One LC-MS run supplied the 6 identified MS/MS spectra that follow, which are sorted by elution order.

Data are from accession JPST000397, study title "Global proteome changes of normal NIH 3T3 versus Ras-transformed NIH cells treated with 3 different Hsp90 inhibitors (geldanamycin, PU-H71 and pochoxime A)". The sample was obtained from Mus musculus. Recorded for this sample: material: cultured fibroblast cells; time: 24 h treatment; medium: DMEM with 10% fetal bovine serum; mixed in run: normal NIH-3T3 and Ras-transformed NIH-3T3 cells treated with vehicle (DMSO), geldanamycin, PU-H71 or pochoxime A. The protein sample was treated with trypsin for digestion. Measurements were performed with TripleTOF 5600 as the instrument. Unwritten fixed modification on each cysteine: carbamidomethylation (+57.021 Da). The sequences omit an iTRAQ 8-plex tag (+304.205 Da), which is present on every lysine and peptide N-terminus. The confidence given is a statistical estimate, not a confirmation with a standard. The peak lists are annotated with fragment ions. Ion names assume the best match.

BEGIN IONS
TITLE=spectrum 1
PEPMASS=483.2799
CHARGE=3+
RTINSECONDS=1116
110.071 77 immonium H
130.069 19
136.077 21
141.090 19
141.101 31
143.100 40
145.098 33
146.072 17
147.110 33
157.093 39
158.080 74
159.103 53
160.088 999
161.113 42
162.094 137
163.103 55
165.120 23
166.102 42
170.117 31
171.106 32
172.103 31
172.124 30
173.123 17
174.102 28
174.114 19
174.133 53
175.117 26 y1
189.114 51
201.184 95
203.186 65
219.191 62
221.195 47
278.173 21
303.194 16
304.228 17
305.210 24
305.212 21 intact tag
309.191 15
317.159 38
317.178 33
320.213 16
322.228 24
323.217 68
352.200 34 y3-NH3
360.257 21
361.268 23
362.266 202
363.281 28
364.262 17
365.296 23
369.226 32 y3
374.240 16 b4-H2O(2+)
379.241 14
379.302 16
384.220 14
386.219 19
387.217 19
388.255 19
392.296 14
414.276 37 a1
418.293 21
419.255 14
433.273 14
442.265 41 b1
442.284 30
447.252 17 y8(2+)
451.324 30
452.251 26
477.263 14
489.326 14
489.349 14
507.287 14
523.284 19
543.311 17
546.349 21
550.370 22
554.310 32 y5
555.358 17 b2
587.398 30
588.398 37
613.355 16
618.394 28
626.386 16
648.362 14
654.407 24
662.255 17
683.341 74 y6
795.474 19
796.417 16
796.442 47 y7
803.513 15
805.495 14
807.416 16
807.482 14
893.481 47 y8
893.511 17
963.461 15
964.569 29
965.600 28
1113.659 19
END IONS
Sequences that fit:
1. HLPLEGQPPR (confidence 90%)
Modified residues: only the fixed ones
Chemical formula: C58[13C]7H106N19[15N]O17
Explained intensity: 13%
Protein: Polycystin-2 (Pkd2, O35245)
Location: 175-184
Residues whose order the peaks leave open: G6-Q7

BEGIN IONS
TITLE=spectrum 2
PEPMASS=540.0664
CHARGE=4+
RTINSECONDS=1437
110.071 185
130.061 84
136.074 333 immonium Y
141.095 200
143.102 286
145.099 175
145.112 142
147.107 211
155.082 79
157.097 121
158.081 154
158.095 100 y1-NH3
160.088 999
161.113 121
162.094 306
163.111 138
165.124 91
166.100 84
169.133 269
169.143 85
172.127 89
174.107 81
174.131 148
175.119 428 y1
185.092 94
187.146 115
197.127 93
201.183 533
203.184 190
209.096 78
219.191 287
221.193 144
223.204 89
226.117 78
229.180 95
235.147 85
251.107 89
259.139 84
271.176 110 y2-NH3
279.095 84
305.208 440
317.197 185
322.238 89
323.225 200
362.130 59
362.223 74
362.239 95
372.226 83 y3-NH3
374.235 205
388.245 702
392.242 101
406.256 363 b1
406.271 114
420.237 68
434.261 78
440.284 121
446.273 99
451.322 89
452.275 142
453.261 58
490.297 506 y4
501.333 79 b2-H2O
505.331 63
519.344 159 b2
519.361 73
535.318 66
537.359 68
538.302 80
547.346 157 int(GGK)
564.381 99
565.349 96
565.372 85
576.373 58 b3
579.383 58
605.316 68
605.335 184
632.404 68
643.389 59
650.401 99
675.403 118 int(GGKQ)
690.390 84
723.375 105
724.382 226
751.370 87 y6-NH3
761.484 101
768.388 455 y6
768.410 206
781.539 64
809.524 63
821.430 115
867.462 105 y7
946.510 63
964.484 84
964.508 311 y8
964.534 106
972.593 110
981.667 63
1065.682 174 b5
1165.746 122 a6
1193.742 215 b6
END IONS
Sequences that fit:
1. TLGGKQPVYDTTIR (confidence 99%)
Modified residues: only the fixed ones
Chemical formula: C82[13C]14H161N25[15N]2O28
Explained intensity: 25%
Protein: Microtubule-actin cross-linking factor 1, isoforms 6/7 (Macf1, Q69ZZ9)
Location: 2517-2530
Residues whose order the peaks leave open: G4-K5, Y9-D10, T11-I13

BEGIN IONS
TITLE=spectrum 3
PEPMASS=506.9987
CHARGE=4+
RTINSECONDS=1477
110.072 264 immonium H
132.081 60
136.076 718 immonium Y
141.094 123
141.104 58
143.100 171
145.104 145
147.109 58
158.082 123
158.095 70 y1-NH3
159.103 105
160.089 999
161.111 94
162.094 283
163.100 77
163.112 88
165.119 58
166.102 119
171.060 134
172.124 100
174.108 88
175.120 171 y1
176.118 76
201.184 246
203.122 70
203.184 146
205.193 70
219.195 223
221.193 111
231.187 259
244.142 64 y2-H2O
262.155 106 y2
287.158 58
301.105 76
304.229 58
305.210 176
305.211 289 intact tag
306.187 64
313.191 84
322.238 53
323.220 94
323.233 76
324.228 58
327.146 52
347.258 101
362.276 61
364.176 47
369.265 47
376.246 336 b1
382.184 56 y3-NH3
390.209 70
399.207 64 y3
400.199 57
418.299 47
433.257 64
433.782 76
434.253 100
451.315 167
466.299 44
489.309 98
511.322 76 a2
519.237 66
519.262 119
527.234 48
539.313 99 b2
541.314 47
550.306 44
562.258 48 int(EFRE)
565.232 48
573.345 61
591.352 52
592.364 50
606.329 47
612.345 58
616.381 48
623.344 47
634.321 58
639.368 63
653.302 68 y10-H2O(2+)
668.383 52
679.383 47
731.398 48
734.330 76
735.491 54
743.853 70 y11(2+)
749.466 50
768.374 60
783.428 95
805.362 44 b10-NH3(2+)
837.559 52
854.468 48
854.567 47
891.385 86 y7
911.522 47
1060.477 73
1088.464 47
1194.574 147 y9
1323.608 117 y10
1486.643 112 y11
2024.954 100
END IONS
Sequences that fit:
1. AYYEFREEAYHSR (confidence 99%)
Modified residues: only the fixed ones
Chemical formula: C85[13C]7H129N24[15N]O27
Explained intensity: 28%
Protein: Heterogeneous nuclear ribonucleoprotein U-like protein 2 (Hnrnpul2, Q00PI9)
Location: 211-223
Residues whose order the peaks leave open: F5-R6, E7-Y10

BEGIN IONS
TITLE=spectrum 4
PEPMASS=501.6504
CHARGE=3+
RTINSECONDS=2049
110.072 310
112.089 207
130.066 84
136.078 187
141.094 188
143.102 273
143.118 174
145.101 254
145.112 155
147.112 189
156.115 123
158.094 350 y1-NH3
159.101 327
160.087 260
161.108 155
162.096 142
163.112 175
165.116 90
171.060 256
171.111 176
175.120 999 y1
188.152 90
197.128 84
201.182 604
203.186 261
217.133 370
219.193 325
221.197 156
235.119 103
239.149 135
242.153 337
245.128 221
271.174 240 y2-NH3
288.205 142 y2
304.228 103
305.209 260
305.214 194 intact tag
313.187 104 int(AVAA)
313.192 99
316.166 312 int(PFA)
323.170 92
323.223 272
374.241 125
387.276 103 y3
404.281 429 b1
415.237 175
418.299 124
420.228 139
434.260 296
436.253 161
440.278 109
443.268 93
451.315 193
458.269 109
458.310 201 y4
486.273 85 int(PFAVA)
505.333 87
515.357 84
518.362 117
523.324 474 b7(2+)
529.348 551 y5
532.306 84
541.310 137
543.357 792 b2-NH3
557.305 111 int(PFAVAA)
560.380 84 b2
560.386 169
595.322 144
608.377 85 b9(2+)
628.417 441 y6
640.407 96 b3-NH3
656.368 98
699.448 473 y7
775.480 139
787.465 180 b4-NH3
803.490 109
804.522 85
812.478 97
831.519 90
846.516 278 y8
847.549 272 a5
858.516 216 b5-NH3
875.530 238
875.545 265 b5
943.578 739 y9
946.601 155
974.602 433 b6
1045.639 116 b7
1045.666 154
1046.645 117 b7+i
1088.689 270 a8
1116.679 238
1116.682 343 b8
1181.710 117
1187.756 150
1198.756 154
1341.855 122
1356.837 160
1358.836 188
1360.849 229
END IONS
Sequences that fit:
1. VRPFAVAAVLR (confidence 99%)
Modified residues: only the fixed ones
Chemical formula: C63[13C]7H119N20[15N]O15
Explained intensity: 44%
Protein: Phenylalanine--tRNA ligase beta subunit (Farsb, Q9WUA2)
Location: 117-127
Residues whose order the peaks leave open: none

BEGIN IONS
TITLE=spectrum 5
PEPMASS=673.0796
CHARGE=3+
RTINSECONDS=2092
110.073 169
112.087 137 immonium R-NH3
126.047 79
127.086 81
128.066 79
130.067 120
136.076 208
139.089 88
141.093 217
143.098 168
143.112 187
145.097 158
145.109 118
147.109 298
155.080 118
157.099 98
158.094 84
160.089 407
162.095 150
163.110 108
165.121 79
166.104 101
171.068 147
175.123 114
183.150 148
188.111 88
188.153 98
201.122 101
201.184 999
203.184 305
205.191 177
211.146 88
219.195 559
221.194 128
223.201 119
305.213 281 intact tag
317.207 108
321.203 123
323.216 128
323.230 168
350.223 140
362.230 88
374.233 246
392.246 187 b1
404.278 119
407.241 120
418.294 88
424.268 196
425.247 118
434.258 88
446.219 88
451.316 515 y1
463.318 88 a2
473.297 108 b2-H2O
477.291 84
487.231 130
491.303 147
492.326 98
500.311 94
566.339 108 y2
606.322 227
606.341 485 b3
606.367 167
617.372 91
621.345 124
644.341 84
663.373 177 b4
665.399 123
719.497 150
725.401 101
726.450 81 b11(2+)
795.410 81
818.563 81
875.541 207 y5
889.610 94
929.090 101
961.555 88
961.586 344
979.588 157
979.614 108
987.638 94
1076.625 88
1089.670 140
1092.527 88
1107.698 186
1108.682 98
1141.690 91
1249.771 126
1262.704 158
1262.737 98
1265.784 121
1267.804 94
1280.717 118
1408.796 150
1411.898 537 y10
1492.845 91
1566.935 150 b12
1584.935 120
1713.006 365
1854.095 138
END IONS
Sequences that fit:
1. SVDGPIRLPIVDK (confidence 99%)
Modified residues: only the fixed ones
Chemical formula: C77[13C]14H157N23[15N]2O25
Explained intensity: 19%
Protein: Eukaryotic peptide chain release factor GTP-binding subunit ERF3A (Gspt1, Q8R050)
Location: 434-446
Residues whose order the peaks leave open: V2-D3, P5-L8, P9-V11

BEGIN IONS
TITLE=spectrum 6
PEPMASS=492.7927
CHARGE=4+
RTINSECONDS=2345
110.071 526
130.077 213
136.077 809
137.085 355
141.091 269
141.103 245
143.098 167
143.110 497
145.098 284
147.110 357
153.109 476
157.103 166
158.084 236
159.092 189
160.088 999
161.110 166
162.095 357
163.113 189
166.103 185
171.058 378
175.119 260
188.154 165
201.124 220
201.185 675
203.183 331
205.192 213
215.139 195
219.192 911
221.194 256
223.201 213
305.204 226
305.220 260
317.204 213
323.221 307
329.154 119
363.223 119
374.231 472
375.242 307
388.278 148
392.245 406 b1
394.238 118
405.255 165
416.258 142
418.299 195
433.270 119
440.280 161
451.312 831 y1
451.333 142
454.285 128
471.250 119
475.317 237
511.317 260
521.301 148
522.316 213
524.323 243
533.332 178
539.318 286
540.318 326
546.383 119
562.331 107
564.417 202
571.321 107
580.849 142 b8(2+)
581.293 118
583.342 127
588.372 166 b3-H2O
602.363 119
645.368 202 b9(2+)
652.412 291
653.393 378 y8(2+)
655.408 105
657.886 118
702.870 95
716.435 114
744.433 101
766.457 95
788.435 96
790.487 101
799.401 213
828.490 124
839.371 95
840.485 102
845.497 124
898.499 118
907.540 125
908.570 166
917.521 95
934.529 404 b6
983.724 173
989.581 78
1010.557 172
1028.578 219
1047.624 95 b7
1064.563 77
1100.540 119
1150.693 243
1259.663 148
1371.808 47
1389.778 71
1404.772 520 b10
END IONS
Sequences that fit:
1. STIGRDLIEDLK (confidence 90%)
Modified residues: only the fixed ones
Chemical formula: C72[13C]14H150N22[15N]2O27
Explained intensity: 13%
Protein: Annexin A4 (Anxa4, P97429)
Location: 58-69
Residues whose order the peaks leave open: T2-G4, R5-D6